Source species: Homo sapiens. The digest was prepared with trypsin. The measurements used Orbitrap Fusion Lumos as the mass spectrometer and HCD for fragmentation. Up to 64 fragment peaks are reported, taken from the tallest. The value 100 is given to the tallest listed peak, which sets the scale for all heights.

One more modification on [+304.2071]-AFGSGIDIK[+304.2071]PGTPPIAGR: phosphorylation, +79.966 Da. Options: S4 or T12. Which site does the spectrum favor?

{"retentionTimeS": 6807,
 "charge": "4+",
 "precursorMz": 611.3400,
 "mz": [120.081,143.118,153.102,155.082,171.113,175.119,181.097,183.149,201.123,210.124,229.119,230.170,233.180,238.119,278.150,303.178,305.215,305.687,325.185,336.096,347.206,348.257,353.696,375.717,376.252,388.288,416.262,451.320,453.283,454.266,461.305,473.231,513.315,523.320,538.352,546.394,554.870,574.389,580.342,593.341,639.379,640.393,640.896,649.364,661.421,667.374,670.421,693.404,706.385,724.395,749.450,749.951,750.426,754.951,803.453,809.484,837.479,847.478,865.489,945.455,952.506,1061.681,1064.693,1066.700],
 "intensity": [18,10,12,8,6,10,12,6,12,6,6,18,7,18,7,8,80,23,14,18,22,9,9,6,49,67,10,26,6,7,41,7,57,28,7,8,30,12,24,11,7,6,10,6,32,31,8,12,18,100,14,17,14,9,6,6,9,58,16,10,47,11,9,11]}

The modification is placed on T12, which gives [+304.2071]-AFGSGIDIK[+304.2071]PGT[+79.9663]PPIAGR. b4 at 667.374, b5 at 724.395 and b7 at 952.506 can be matched with the modification on T12, but not with it on S4.

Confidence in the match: confident, 99%
Interpreted peaks: 724.395 (b5); 305.215 (cleaved tag); 847.478 (y9-H3PO4); 513.315 (y5); 376.252 (b1); 952.506 (b7); 661.421 (DIK[+304.2071] internal); 667.374 (b4); 523.320 (b2); 580.342 (b3); 305.687 (y6++); 347.206 (y7-H3PO4++); 706.385 (b5-H2O); 120.081 (imm(F)); 336.096 (PGT[+79.9663] internal); 749.951 (b9++ 13C); 750.426 (y8-H3PO4); 749.450 (b9++); 693.404 (y7-H3PO4); 201.123 (ID-CO internal); 593.341 (y6-NH3); 175.119 (y1); 945.455 (y9); 416.262 (y4); 143.118 (GI-CO internal); 348.257 (a1); 837.479 (b6); 303.178 (y3); 155.082 (PG internal); 546.394 (IK[+304.2071] internal); 639.379 (a4); 473.231 (y9++); 229.119 (ID internal); 649.364 (b4-H2O); 375.717 (y8-H3PO4++); 171.113 (GI internal); 809.484 (a6); 640.393 (y10-H3PO4++)